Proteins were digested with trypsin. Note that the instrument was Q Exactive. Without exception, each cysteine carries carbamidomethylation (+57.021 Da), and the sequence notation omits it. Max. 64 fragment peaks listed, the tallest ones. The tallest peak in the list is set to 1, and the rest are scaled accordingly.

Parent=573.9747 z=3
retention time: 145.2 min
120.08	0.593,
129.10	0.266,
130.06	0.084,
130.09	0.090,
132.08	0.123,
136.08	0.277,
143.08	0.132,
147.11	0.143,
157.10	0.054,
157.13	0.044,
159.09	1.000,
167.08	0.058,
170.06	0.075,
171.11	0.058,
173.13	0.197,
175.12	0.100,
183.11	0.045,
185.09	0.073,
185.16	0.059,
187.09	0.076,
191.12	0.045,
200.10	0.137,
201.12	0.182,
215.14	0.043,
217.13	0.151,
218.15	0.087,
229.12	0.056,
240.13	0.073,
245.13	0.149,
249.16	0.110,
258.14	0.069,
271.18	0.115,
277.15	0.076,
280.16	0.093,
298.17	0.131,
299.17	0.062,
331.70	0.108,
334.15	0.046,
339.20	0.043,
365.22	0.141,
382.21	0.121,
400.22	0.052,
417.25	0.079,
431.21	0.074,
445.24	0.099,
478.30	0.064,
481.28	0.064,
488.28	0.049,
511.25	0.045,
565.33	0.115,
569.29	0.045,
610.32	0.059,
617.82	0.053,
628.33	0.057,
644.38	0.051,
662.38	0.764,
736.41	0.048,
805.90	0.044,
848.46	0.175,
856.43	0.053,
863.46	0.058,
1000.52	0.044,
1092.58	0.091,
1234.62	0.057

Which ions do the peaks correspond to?
120.08: immonium F | 129.10: y1-H2O | 130.09: y1-NH3 | 143.08: b2 | 147.11: y1 | 157.10: GV internal | 159.09: immonium W | 167.08: PS-H2O internal | 183.11: y3²⁺ | 185.09: PS internal | 200.10: b3 | 201.12: y2-NH3 | 217.13: PF-CO internal | 218.15: y2 | 229.12: VE internal | 240.13: GVT-H2O internal | 245.13: PF internal | 258.14: GVT internal | 271.18: a4 | 280.16: PSL-H2O internal | 298.17: PSL internal | 299.17: b4 | 331.70: y6²⁺ | 334.15: FW internal | 365.22: y3 | 382.21: b5-H2O | 400.22: b5 | 431.21: PFW internal | 445.24: PSLF internal | 478.30: y4 | 481.28: b6-H2O | 565.33: y5 | 610.32: b7-H2O | 628.33: b7 | 644.38: y6-H2O | 662.38: y6 | 848.46: y7 | 1092.58: y9

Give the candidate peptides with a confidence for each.
AAGVTVEPFWPSLFAK [0.99]

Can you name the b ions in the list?
b2, b3, b4, b5 and b7.